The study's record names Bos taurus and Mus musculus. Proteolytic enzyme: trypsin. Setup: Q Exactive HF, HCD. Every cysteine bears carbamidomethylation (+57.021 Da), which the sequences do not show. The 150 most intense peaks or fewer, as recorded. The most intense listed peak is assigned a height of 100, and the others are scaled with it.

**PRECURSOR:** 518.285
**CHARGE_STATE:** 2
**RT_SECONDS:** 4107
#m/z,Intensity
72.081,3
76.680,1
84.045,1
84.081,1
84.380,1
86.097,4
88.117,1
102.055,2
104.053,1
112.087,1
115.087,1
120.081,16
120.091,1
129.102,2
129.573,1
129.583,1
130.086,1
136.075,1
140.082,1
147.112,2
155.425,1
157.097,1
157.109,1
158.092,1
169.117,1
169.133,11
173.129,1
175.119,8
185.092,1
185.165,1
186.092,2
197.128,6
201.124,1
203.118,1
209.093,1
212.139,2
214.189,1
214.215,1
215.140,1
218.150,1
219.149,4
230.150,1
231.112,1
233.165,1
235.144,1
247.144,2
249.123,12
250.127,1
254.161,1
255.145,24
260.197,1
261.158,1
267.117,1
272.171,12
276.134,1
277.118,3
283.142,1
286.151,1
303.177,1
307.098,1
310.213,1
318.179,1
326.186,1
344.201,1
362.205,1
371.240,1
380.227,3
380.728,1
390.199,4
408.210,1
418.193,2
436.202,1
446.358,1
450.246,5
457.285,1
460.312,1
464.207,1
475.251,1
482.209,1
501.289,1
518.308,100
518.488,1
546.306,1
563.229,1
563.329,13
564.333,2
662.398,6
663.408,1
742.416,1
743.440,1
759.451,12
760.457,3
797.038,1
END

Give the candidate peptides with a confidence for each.
FEPVLFQR (confidence 99%)

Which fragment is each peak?
Imm-F at 120.081 | y4 at 563.329 | y6 at 759.451 | a2 at 249.123 | PV-CO internal at 169.133 | y1 at 175.119 | PV internal at 197.128 | y5 at 662.398 | y3 at 450.246 | Imm-L/I at 86.097 | Imm-V at 72.081 | b2 at 277.118 | y6(2+) at 380.227 | y6 M+1 at 760.457 | y4 M+1 at 564.333 | Imm-E at 102.055 | PVL internal at 310.213 | y1-NH3 at 158.092 | y2 at 303.177 | y2-NH3 at 286.151 | Imm-R-NH3 at 112.087 | LF internal at 261.158 | y4-NH3 at 546.306 | y6(2+) M+1 at 380.728 | Imm-E-H2O at 84.045 | LF-CO internal at 233.165 | a2 M+1 at 250.127 | y1-H2O at 157.109 | FQ internal at 276.134

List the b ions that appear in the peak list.
b2.

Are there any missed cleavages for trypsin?
Missed sites: 0.

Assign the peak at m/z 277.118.
For m/z 277.118, the assignment is b2: the first 2 residues (FE), charge 1+.

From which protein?
ATP-sensitive inward rectifier potassium channel 14 (Kcnj14, Q8JZN3, Mus musculus), residues 329 to 336 (other genes whose proteins hold it: 1).